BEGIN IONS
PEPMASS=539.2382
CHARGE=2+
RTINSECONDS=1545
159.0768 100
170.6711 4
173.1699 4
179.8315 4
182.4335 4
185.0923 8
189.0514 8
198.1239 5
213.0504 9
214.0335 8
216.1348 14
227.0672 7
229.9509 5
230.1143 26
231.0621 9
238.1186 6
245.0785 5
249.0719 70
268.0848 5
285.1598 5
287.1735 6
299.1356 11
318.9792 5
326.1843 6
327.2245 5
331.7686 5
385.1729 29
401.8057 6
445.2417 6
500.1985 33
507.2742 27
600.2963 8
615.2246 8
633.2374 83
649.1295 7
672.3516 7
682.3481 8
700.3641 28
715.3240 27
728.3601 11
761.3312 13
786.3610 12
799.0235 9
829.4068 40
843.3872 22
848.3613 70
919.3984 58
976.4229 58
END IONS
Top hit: TGASKPSAEDD
Certainty: confident, 99%
Runners-up: none found
Modified residues: none | Chemical formula: C42H68N12O21 | Calculated mass: 1076.4622 Da | Precursor mass error: -0.3 ppm | Matched intensity: 76% | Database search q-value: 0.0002 | From protein: Probable histone H2A.1 (At1g51060, Q9C681) | Species: Arabidopsis thaliana | Order taken from the database: P6-A8
Peak labels:
b2	159.0768
internal PS	185.0923
internal SK-H2O	198.1239
internal SK	216.1348
internal ED-H2O	227.0672
b3	230.1143
y2-H2O	231.0621
internal ED	245.0785
y2	249.0719
internal ASK	287.1735
b4-H2O	299.1356
internal PSAE	385.1729
b5	445.2417
internal PSAED	500.1985
y6-H2O	615.2246
y6	633.2374
b8-H2O	682.3481
b8	700.3641
y7	761.3312
b9	829.4068
y8	848.3613
y9	919.3984
y10	976.4229

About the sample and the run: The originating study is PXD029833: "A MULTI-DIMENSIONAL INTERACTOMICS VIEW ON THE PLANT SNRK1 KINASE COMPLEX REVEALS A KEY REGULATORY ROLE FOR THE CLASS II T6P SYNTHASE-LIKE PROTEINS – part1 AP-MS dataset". The sample was sourced from Arabidopsis thaliana. Proteolysis: trypsin.